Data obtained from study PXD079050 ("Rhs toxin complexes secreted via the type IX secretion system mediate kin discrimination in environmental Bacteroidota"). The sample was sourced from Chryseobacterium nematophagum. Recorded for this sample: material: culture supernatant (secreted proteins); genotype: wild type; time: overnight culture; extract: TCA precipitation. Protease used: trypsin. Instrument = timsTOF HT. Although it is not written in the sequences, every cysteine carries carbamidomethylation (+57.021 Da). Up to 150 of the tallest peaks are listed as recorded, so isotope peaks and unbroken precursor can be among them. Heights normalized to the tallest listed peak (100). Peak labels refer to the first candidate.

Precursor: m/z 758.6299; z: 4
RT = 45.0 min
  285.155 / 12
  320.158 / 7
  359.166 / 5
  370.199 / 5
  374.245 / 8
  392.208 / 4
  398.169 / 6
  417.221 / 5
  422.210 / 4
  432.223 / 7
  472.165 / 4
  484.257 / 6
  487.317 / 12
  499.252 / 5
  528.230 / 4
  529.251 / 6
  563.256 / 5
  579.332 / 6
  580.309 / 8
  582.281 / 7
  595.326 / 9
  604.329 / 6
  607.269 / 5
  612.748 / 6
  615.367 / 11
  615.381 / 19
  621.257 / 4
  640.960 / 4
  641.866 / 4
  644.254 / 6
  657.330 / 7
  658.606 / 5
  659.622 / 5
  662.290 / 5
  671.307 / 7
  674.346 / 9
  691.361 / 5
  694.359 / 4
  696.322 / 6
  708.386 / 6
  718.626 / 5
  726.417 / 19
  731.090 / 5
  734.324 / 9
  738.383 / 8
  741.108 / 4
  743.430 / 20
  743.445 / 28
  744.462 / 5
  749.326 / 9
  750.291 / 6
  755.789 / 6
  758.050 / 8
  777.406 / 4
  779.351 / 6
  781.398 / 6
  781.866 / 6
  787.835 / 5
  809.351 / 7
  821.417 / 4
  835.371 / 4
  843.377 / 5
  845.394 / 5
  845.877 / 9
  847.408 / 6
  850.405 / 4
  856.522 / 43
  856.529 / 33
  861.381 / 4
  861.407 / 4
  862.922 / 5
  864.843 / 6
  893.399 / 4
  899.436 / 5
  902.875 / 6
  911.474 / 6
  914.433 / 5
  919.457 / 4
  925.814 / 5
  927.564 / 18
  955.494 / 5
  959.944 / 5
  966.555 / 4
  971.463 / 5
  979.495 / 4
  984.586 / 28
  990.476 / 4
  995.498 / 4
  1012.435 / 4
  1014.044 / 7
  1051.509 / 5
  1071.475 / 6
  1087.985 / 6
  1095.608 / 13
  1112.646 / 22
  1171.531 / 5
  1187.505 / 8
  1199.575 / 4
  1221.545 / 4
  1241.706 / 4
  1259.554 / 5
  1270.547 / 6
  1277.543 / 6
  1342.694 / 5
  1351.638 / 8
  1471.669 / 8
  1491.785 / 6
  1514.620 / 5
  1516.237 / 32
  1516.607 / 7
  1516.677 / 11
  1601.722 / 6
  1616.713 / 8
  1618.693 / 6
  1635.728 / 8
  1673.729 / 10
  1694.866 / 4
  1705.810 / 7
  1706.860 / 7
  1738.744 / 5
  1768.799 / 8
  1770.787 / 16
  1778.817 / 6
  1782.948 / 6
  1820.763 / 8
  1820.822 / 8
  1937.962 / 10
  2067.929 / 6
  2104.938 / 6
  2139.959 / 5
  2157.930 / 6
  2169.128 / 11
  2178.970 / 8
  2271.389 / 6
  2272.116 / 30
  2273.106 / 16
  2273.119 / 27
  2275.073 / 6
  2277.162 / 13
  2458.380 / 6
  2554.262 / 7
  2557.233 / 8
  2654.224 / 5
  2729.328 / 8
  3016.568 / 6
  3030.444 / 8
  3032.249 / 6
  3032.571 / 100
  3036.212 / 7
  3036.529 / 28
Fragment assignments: 374.245 y3 +NIK, 487.317 y4 +L, 615.381 y5 +Q, 743.445 y6 +Q, 856.522 y7 +L, 927.564 y8 +A, 984.586 y9 +G, 1112.646 y10 +Q, 1241.706 y11 +E, 285.155 b3 +NGI, 432.223 b4 +F, 847.408 b8, 845.394 b15++, 2104.938 b19, 726.417 y6-NH3, 1095.608 y10-NH3, 2729.328 y24-H2O, 2157.930 b20-H2O
Best hit: NGIFATNEWKNDNGQTEQGALQQLNIK
Confidence: probable
Modifications: none
Elemental formula: C130H203N39O45
Mass error: +3.6 ppm
Intensity explained: 20%
Cleavages seen: 13 of 26
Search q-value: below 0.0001
Observed mass: 3030.490 Da
Order taken from the database: N1-I3, A5-E8, W9-Q15, N25-K27